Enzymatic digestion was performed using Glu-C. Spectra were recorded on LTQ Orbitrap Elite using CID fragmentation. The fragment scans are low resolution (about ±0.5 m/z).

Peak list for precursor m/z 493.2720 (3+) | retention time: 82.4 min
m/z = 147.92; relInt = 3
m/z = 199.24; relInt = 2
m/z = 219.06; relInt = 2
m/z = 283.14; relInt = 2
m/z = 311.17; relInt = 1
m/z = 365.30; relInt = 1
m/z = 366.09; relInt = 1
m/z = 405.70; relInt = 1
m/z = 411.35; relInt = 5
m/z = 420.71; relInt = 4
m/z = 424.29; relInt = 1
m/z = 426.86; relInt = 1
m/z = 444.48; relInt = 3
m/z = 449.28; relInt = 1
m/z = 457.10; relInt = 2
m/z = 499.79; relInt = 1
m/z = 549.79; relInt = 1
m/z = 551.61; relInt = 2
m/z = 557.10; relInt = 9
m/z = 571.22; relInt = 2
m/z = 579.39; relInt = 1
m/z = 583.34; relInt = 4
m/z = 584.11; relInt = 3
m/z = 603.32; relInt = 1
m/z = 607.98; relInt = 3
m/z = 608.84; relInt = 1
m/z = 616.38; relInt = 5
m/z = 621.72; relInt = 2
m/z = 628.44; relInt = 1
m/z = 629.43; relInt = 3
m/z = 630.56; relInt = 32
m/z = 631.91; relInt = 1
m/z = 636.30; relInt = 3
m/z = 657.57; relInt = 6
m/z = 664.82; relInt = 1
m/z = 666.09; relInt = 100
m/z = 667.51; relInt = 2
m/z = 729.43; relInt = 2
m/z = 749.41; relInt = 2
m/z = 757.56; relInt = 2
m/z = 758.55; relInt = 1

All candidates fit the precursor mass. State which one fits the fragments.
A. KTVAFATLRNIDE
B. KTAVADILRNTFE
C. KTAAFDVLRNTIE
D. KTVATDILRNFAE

D; KTVATDILRNFAE.

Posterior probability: 99%
What each peak is:
147.92  y1
557.10  b10^2
616.38  b6
630.56  b11^2
636.30  y5
666.09  b12^2
729.43  b7
749.41  y6